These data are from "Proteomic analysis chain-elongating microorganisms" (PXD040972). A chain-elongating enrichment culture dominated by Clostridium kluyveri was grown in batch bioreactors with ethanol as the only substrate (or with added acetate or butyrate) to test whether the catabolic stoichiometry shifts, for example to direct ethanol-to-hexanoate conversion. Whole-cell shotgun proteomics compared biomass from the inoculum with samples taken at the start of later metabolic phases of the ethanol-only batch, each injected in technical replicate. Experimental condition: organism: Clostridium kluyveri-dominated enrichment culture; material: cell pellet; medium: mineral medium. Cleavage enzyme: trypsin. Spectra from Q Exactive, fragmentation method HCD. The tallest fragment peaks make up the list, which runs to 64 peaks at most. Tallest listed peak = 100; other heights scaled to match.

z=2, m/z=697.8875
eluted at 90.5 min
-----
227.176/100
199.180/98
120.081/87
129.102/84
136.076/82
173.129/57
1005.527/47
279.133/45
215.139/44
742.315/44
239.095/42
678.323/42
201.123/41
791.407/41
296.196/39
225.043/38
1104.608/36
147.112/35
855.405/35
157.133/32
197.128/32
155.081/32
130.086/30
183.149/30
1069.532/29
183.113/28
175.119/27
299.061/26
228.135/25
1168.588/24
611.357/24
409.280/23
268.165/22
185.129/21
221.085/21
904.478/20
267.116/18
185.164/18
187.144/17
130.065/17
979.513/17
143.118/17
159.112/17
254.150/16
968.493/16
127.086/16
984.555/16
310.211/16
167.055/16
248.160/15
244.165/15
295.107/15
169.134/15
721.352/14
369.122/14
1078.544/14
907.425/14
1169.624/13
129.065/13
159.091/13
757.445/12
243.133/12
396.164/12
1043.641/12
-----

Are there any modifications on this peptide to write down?
Yes, report oxidation on M9.

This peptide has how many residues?
The peptide has 11 residues.

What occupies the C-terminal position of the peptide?
Arginine [R].

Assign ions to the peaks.
  175.119 y1
  742.315 y5
  855.405 y6
  968.493 y7
  1069.532 y8
  1168.588 y9
  227.176 b2
  678.323 y5-64
  791.407 y6-64
  1104.608 y9-64
  409.280 b4-18
  199.180 a2
  136.076 immonium Y

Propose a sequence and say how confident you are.
ILVTLLYEM[Oxidation]QR (confidence 0.99)

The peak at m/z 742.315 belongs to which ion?
The annotation at m/z 742.315 is y5, which stands for the last 5 residues (YEMQR), charge 1+.

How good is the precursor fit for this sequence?
The error is -2.5 ppm, given a calculated m/z of 697.8892.

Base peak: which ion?
Assignment for m/z 227.176: b2, i.e. the first 2 residues (IL), charge 1+.